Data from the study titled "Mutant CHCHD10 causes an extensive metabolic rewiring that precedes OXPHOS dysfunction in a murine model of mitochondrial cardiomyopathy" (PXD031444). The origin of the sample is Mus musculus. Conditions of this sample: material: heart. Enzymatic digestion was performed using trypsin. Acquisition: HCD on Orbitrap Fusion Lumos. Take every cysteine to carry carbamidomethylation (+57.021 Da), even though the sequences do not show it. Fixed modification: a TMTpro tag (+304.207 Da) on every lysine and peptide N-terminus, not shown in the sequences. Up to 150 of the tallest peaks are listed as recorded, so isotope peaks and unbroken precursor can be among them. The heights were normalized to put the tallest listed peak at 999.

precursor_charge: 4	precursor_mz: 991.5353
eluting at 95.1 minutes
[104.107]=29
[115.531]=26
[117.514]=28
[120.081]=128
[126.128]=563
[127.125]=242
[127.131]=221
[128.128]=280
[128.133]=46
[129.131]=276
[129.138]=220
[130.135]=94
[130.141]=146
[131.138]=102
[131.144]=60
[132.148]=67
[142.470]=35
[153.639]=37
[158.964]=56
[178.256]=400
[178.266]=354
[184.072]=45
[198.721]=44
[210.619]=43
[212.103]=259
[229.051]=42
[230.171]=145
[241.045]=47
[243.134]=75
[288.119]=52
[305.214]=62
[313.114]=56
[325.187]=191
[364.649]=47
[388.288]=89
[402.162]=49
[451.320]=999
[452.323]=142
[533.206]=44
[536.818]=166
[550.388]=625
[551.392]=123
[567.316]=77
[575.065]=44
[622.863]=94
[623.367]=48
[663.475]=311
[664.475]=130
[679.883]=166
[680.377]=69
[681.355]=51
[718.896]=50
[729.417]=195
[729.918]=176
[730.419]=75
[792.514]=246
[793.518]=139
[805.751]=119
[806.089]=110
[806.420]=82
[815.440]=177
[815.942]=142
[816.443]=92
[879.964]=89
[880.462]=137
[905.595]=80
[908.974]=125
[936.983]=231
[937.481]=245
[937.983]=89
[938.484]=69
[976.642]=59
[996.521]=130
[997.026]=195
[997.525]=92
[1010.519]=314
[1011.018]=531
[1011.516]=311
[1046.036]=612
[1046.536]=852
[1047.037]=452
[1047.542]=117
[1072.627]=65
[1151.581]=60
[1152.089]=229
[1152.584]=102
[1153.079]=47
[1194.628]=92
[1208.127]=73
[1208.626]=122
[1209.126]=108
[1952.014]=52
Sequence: YGKDATNVGDEGGFAPNILENSEALELVK
ID confidence: almost certain, 99%
Not ruled out: none found
Mods: only the fixed ones; Elemental formula: C157[13C]21H283N37[15N]6O57; Error: +0.7 ppm; Intensity explained: 79%; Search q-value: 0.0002; Source protein: Gamma-enolase (Eno2, P17183); Species: Mus musculus; Residues the ladder does not order: Y1-D4, A5-T6, G9-D10, P16-N17, L19-E23
Assignments: 120.081 imm. F, 126.128 tag reporter, 127.125 tag reporter, 127.131 tag reporter, 128.128 tag reporter, 128.133 tag reporter, 129.131 tag reporter, 129.138 tag reporter, 130.135 tag reporter, 130.141 tag reporter, 131.138 tag reporter, 131.144 tag reporter, 132.148 tag reporter, 212.103 PN internal, 243.134 LE internal, 288.119 DAT internal, 305.214 tag ion, 325.187 PNI internal, 402.162 DATN internal, 451.320 y1, 452.323 y1 13C, 536.818 b4^2+, 550.388 y2, 551.392 y2 13C, 567.316 PNILE internal, 622.863 b6^2+, 623.367 b6^2+ 13C, 663.475 y3, 664.475 y3 13C, 679.883 b7^2+, 681.355 PNILEN internal, 729.417 b8^2+, 729.918 b8^2+ 13C, 730.419 b8^2+ 13C2, 792.514 y4, 793.518 y4 13C, 815.440 b10^2+, 815.942 b10^2+ 13C, 816.443 b10^2+ 13C2, 879.964 b11^2+, 880.462 b11^2+ 13C, 905.595 y5, 936.983 b13^2+, 937.481 b13^2+ 13C, 937.983 b13^2+ 13C2, 938.484 b13^2+ 13C3, 976.642 y6, 1010.519 b14^2+, 1011.018 b14^2+ 13C, 1011.516 b14^2+ 13C2, 1046.036 b15^2+, 1046.536 b15^2+ 13C, 1047.037 b15^2+ 13C2, 1047.542 b15^2+ 13C3, 1072.627 b4, 1151.581 b17^2+, 1208.127 b18^2+, 1208.626 b18^2+ 13C, 1209.126 b18^2+ 13C2